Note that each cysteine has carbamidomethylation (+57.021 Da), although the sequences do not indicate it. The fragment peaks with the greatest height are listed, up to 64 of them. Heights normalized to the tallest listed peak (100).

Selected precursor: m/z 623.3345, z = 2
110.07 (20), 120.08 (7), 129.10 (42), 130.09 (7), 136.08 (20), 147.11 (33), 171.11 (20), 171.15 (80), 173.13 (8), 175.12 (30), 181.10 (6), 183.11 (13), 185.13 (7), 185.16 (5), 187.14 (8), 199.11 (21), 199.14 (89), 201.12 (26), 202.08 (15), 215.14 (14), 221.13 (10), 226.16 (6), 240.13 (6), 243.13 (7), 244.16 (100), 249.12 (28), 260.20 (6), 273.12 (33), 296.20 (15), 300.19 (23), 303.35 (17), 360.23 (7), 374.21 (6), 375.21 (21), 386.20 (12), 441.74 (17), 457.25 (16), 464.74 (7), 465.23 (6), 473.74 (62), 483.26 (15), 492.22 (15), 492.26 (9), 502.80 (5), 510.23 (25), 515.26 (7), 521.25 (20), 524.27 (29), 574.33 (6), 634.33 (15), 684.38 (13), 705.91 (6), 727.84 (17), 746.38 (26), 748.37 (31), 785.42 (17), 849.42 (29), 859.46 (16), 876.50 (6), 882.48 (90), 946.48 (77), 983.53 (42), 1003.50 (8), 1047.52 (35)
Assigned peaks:
882.48,y8-CH4SO
199.14,b2
171.15,a2
946.48,y8
473.74,y8^2
983.53,y9-CH4SO
1047.52,y9
748.37,y6
175.12,y1
849.42,y7
524.27,y9^2
300.19,b3
521.25,y4
785.42,y7-CH4SO
441.74,y8-CH4SO^2
457.25,y4-CH4SO
634.33,y5
684.38,y6-CH4SO
492.26,y9-CH4SO^2
464.74,y8-H2O^2
515.26,y9-H2O^2
374.21,y3
465.23,y8-NH3^2
Proposed sequence: VVTPTNIM(ox)AQR
Confidence: 0.99
Also possible: none found
Modified residues: oxidation on M8
Molecular formula: C52H92N16O17S
Explained intensity: 52%
Bond coverage: 8 of 10
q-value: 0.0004
Measured neutral mass: 1244.654 Da
Residues the ladder does not order: A9-Q10

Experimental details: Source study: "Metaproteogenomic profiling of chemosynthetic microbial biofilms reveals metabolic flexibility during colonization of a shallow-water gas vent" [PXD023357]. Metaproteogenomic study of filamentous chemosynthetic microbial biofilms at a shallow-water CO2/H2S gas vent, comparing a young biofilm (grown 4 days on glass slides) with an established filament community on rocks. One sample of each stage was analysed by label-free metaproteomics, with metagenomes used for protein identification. Enzyme used for proteolysis: trypsin.